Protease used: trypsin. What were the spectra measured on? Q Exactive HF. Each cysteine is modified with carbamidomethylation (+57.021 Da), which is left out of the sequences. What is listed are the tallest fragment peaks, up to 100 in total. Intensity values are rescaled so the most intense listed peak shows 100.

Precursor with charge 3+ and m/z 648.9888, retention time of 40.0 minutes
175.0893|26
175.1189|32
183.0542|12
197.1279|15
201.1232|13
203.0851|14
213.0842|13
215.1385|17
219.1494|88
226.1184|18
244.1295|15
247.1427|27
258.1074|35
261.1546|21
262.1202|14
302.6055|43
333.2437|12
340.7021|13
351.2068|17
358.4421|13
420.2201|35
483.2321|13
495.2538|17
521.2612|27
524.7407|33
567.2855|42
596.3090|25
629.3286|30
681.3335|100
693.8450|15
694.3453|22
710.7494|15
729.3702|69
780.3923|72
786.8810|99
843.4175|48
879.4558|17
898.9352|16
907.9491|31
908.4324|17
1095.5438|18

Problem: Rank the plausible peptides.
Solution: AMAKHPDVDTVVNFASSR (confidence 99%)

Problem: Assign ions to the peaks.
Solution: 175.0893 a(2)+ | 175.1189 y(1)+ | 203.0851 b(2)+ | 420.2201 y(4)+ | 483.2321 b(9)++ | 521.2612 b(5)-H2O+ | 524.7407 b(10)-H2O++ | 567.2855 y(5)+ | 681.3335 y(6)+ | 780.3923 y(7)+ | 879.4558 y(8)+ | 1095.5438 y(10)+

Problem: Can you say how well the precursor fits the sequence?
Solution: m/z (calc) = 648.9914; error = -4.0 ppm.

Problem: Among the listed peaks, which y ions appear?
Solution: y1, y4, y5, y6, y7, y8 and y10.

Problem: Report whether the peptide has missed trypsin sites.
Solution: Yes: after K4 (1 in all).

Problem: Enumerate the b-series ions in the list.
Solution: b2 and b9.